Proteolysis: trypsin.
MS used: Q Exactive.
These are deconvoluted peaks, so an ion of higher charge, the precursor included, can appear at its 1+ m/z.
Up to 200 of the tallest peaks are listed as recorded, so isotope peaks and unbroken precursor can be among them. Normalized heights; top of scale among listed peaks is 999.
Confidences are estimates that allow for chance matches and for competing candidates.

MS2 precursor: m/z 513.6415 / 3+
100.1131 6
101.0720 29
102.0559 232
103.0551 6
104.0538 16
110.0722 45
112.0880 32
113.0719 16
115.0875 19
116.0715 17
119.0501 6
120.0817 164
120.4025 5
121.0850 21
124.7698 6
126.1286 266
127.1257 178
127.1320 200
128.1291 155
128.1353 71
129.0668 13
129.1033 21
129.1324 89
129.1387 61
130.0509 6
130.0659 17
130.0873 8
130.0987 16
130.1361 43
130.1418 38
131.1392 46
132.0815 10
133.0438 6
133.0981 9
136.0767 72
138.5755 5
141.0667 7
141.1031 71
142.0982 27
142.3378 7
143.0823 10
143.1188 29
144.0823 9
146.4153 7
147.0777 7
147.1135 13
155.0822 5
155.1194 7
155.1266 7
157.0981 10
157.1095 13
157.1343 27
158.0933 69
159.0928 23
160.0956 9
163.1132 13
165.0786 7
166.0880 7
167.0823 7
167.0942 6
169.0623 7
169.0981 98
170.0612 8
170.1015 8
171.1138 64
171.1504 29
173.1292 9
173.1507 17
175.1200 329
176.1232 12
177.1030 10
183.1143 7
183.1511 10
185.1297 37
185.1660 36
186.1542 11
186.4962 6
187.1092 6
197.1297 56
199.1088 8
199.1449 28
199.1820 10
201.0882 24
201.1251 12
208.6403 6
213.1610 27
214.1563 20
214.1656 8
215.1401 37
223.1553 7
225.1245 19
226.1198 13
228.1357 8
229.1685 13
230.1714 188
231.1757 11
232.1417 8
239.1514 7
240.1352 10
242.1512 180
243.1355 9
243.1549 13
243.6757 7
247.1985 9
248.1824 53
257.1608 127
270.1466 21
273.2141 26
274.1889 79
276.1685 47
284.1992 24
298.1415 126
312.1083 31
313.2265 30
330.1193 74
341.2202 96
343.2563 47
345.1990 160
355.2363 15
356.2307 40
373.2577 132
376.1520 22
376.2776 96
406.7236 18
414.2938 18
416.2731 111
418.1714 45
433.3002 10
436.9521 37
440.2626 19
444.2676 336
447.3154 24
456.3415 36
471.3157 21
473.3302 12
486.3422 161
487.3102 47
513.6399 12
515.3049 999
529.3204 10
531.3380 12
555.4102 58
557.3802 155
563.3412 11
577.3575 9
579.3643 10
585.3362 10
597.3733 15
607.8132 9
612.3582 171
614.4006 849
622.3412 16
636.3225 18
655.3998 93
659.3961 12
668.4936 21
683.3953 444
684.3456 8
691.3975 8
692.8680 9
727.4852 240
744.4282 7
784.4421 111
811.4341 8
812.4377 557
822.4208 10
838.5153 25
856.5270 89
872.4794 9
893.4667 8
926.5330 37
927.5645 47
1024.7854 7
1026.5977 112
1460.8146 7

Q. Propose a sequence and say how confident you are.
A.
- (+229.16)-DVAPAELGALVVR (0.99)

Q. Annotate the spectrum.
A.
101.0720: internal-GA-CO
102.0559: imm. E
112.0880: imm. R-NH3
126.1286: tag reporter
127.1257: tag reporter
127.1320: tag reporter
128.1291: tag reporter
128.1353: tag reporter
129.0668: internal-GA
129.1324: tag reporter
129.1387: tag reporter
130.1361: tag reporter
130.1418: tag reporter
131.1392: tag reporter
141.1031: internal-AP-CO
143.1188: internal-VA-CO
157.1095: y1-H2O
157.1343: internal-AL-CO
158.0933: y1-NH3
169.0981: internal-AP
170.1015: internal-AP M+1
171.1138: internal-VA
171.1504: internal-VV-CO
175.1200: y1
176.1232: y1 M+1
185.1297: internal-AL
185.1660: internal-LV-CO
199.1449: internal-VV
201.0882: internal-AE
213.1610: internal-LV
214.1656: internal-LV M+1
215.1401: internal-EL-CO
225.1245: internal-EL-H2O
230.1714: whole tag
231.1757: whole tag M+1
240.1352: internal-APA
242.1512: internal-LGA
243.1355: internal-EL
243.1549: internal-LGA M+1
243.6757: y4(2+)
257.1608: y2-NH3
274.1889: y2
284.1992: internal-ALV
298.1415: internal-PAE
341.2202: internal-GALV
345.1990: b1
355.2363: internal-LGAL
356.2307: y3-NH3
373.2577: y3
416.2731: a2
444.2676: b2
486.3422: y4
487.3102: a3
513.6399: p(3+)
515.3049: b3
557.3802: y5
597.3733: y6-NH3
612.3582: b4
614.4006: y6
655.3998: a5
683.3953: b5
727.4852: y7
784.4421: a6
812.4377: b6
838.5153: y8-H2O
856.5270: y8
927.5645: y9

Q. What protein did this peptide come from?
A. Beta-ketothiolase BktB (bktB, Q0KBP1), residues 24 to 36.

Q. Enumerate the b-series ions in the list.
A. b1, b2, b3, b4, b5 and b6.